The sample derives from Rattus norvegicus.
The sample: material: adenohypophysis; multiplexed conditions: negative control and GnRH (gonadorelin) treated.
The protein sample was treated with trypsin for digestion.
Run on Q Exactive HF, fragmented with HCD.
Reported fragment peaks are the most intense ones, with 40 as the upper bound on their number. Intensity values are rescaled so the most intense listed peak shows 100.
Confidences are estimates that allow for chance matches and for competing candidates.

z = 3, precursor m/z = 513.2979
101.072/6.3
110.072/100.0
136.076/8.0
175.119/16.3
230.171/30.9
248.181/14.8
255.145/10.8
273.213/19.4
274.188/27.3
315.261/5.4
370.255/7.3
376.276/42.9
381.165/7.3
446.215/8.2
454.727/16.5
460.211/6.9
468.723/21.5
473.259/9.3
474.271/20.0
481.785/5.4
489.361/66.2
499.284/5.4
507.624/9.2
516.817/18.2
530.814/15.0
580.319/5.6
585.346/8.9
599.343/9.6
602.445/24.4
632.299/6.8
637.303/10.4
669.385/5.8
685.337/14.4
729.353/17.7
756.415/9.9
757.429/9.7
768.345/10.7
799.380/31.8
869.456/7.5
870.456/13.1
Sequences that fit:
* [TMT6plex]-EGGPN[Deamidated]NHLLK[TMT6plex], 90%
* [TMT6plex]-EGGPNN[Deamidated]HLLK[TMT6plex], 5%
The doubt is over which residue is modified.
Modified residues: a TMT 6/10/11-plex tag on the N-terminus, deamidation on N5 and a TMT 6/10/11-plex tag on K10
Matched intensity: 53%
Cleavages seen: 6 of 9
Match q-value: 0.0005
Precursor neutral mass: 1536.872 Da
Ion assignments for the first candidate: 110.072 Imm-H | 230.171 whole tag | 370.255 y4++ | 376.276 y1 | 460.211 b7-NH3++ | 468.723 b7++ | 473.259 b3 | 489.361 y2 | 507.624 p-NH3+++ | 602.445 y3 | 685.337 b5 | 799.380 b6